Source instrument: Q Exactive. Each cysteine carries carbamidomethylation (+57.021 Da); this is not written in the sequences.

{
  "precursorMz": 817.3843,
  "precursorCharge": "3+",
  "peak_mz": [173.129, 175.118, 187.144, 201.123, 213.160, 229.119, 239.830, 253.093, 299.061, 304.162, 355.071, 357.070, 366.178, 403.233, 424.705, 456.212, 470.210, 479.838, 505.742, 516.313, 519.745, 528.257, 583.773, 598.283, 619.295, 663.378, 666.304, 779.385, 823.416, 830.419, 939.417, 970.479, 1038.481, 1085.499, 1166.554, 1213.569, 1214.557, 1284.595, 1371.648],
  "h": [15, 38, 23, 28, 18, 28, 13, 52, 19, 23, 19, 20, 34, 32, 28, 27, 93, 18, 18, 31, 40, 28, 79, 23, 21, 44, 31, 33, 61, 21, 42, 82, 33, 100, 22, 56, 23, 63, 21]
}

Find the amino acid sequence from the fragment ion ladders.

The precursor appears at m/z 817.3843 with charge 3+; its neutral mass is 2449.131 Da.

The y-ion series, read from the C-terminus, with a start of 19.018 (water plus a proton):
y1 175.118: +156.100 = R
y2 304.162: +129.044 = E
y3 403.233: +99.071 = V
y4 516.313: +113.080 = L/I
y5 663.378: +147.065 = F
y6 823.416: +160.038 = C(+57.02)
y7 970.479: +147.063 = F
y8 1085.499: +115.020 = D
y9 1213.569: +128.070 = Q
y10 1284.595: +71.026 = A
Spacing between the final y ion and MH+: 1165.54 = unidentified residues

For the b series, read from the N-terminus and start from a proton (1.007):
b2 253.093: +252.086 = possibly D + H (order not shown)
b3 366.178: +113.085 = L/I
b5 666.304: +300.126 = possibly H + Y, or N + W (order not shown)
b6 779.385: +113.081 = L/I
b7 939.417: +160.032 = C(+57.02)
b8 1038.481: +99.064 = V
b9 1166.554: +128.073 = Q

Result: <252.086>L<300.126>LCVQAQDFCFLVER, incomplete where a mass is shown. L stands for leucine or isoleucine, which have the same mass.

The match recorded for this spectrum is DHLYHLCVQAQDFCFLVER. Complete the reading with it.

The gap of 252.086 is DH, calculated 252.086.
The gap of 300.126 is YH, calculated 300.122.
The whole peptide comes to 2449.131 Da, against 2449.131 measured.

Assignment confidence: firm
Labelled peaks: y8 at 1085.50, b7^2+ at 470.21, y7 at 970.48, b9^2+ at 583.77, y10 at 1284.60, y6 at 823.42, y9 at 1213.57, b2 at 253.09, y5 at 663.38, b7 at 939.42, b8^2+ at 519.75, y1 at 175.12, b3 at 366.18, b6 at 779.39, b8 at 1038.48, y3 at 403.23, b5 at 666.30, y4 at 516.31, int VE-CO at 201.12, int VE at 229.12, y9-H2O^2+ at 598.28, y2 at 304.16, y9 13C at 1214.56, b9 at 1166.55, b10^2+ at 619.30, int LV at 213.16